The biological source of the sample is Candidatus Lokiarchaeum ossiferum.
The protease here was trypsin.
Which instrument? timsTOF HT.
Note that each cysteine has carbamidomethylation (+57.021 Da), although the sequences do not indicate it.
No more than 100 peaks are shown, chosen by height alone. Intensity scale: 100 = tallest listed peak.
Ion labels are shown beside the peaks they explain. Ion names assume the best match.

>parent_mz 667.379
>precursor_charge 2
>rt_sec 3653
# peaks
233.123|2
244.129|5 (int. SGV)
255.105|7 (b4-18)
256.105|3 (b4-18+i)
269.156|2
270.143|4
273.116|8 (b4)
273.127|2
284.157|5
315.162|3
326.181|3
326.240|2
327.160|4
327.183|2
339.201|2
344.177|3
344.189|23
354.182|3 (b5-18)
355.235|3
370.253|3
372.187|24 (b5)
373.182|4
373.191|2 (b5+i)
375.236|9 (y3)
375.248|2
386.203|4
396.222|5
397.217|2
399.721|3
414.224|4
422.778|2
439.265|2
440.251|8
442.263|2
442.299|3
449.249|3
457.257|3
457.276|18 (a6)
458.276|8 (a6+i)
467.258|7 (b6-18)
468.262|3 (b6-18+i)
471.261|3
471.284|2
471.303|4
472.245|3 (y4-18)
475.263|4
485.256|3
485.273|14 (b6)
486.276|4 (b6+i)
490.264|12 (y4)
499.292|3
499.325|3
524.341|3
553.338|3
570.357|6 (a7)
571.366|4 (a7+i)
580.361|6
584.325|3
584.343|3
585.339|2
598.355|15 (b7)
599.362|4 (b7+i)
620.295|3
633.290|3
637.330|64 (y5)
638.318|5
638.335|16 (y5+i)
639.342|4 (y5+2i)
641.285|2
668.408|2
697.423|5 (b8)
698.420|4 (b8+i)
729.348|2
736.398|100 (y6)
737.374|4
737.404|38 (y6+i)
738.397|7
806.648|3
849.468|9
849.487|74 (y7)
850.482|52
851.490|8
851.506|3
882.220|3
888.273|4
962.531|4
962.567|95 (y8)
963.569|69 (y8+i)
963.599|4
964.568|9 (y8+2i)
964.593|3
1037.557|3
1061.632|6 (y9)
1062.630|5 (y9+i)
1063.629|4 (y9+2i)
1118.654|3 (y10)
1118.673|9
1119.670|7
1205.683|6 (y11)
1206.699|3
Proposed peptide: GASGVLLVFDLSR (very strong)
Mods: none
Elemental formula: C60H100N16O18
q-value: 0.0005
Source protein: GTP-binding protein (NEF87_004396, A0ABY6HXM2)
Residues: 78-90
Organism: Candidatus Lokiarchaeum
Stretches of unproven order: G1-A2, L11-R13